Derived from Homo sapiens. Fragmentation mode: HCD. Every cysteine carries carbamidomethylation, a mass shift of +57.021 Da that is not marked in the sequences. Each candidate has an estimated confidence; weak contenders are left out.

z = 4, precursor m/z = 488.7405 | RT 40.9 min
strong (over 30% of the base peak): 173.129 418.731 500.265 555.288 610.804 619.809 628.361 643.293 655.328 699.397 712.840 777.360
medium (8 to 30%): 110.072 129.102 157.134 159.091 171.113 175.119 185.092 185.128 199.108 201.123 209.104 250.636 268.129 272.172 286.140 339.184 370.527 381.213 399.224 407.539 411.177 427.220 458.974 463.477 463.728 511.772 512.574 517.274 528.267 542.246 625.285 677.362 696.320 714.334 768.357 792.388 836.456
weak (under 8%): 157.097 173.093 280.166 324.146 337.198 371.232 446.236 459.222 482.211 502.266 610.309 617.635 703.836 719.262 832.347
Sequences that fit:
* TPSIEDAESWHAKPMPR: 99%
Formula: C85H130N24O27S
Precursor error: +3.6 ppm
Share of listed intensity explained: 86%
Bond coverage: 15 of 16
From protein: Transketolase-like protein 1 (TKTL1, P51854)
Organism: Homo sapiens
Peak labels: 555.288 y9^2+; 500.265 y4; 418.731 y7^2+; 173.129 internal SI-CO; 619.809 y10^2+; 699.397 y6; 777.360 y13^2+; 643.293 b6; 712.840 y12^2+; 610.804 y10-H2O^2+; 655.328 y11^2+; 628.361 y5; 199.108 b2; 171.113 a2; 511.772 y8^2+; 272.172 y2; 463.728 y16^4+ iso1; 542.246 internal PSIED; 768.357 y13-H2O^2+; 836.456 y7; 201.123 internal SI; 463.477 y16^4+; 159.091 imm W; 110.072 imm H; 250.636 y4^2+; 528.267 b5; 714.334 b7; 381.213 b4-H2O; 399.224 b4; 411.177 internal SWH; 185.092 internal PS; 268.129 b3-H2O; 209.104 internal HA; 427.220 internal PSIE; 696.320 b7-H2O; 370.527 y9^3+; 286.140 b3; 175.119 y1; 625.285 b6-H2O; 337.198 internal HAK; 703.836 y12-H2O^2+; 482.211 internal SWHA; 324.146 internal WH; 617.635 y16^3+; 371.232 a4; 157.097 internal PS-CO